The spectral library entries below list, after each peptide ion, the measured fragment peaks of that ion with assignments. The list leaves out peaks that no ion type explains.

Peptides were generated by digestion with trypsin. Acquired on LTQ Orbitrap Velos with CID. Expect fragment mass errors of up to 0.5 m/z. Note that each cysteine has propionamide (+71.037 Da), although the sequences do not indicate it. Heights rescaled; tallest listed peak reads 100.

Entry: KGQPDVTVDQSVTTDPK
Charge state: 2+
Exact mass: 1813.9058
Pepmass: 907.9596
Masse 297.13 Int. 3 "b3-NH3"
Masse 314.19 Int. 3 "b3"
Masse 359.20 Int. 3 "y3"
Masse 561.27 Int. 6 "y5"
Masse 608.34 Int. 3 "b6-NH3"
Masse 625.30 Int. 6 "b6"
Masse 726.32 Int. 3 "b7"
Masse 747.56 Int. 3 "y7"
Masse 751.76 Int. 10 "y14(2+)"
Masse 806.65 Int. 9 "y15-H2O(2+)"
Masse 825.55 Int. 4 "b8"
Masse 857.58 Int. 3 "y8-H2O"
Masse 858.46 Int. 7 "y8-NH3"
Masse 859.56 Int. 3 "y8-NH3 iso1"
Masse 875.51 Int. 19 "y8"
Masse 876.54 Int. 9 "y8 iso1"
Masse 940.52 Int. 16 "b9"
Masse 941.51 Int. 10 "b9 iso1"
Masse 990.57 Int. 12 "y9"
Masse 991.60 Int. 5 "y9 iso1"
Masse 1089.71 Int. 5 "y10"
Masse 1090.64 Int. 3 "y10 iso1"
Masse 1190.60 Int. 12 "y11"
Masse 1191.68 Int. 8 "y11 iso1"
Masse 1236.72 Int. 2 "b12-H2O"
Masse 1254.72 Int. 9 "b12"
Masse 1255.61 Int. 4 "b12 iso1"
Masse 1289.72 Int. 11 "y12"
Masse 1290.84 Int. 5 "y12 iso1"
Masse 1355.84 Int. 3 "b13"
Masse 1456.82 Int. 4 "b14"
Masse 1501.83 Int. 14 "y14"
Masse 1502.86 Int. 9 "y14 iso1"
Masse 1554.92 Int. 7 "b15-NH3"
Masse 1555.87 Int. 4 "b15-NH3 iso1"
Masse 1571.84 Int. 100 "b15"
Masse 1572.84 Int. 82 "b15 iso1"
$$$$
Probability correct: 0.99

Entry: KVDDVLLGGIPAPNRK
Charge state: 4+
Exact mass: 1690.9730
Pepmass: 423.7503
Masse 341.69 Int. 43 "y10(3+) or y6(2+)"
Masse 379.38 Int. 10 "y11(3+)"
Masse 392.31 Int. 21 "b7(2+)"
Masse 455.43 Int. 100 "y9(2+)"
Masse 511.98 Int. 61 "y10(2+)"
Masse 557.35 Int. 19 "b5"
Masse 558.36 Int. 4 "b5 iso1"
Masse 670.45 Int. 28 "b6"
Masse 671.43 Int. 7 "b6 iso1"
$$$$
Probability correct: 0.99

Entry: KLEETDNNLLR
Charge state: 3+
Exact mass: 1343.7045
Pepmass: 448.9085
Masse 175.12 Int. 14 "y1"
Masse 288.20 Int. 100 "y2"
Masse 315.24 Int. 22 "y5(2+)"
Masse 358.73 Int. 17 "b6(2+)"
Masse 371.19 Int. 15 "b3"
Masse 401.30 Int. 51 "y3"
Masse 415.72 Int. 26 "b7(2+)"
Masse 423.34 Int. 13 "y7(2+)"
Masse 472.79 Int. 56 "b8(2+)"
Masse 487.82 Int. 7 "y8(2+)"
Masse 500.24 Int. 17 "b4"
Masse 515.31 Int. 55 "y4"
Masse 516.29 Int. 8 "y4 iso1"
Masse 520.56 Int. 45 "b9-H2O(2+) or b9-NH3(2+)"
Masse 529.27 Int. 67 "b9(2+)"
Masse 585.88 Int. 11 "b10(2+)"
Masse 601.34 Int. 13 "b5"
Masse 612.34 Int. 33 "y5-NH3"
Masse 629.41 Int. 15 "y5"
Masse 716.29 Int. 19 "b6"
Masse 944.53 Int. 14 "b8"
$$$$
Probability correct: 0.99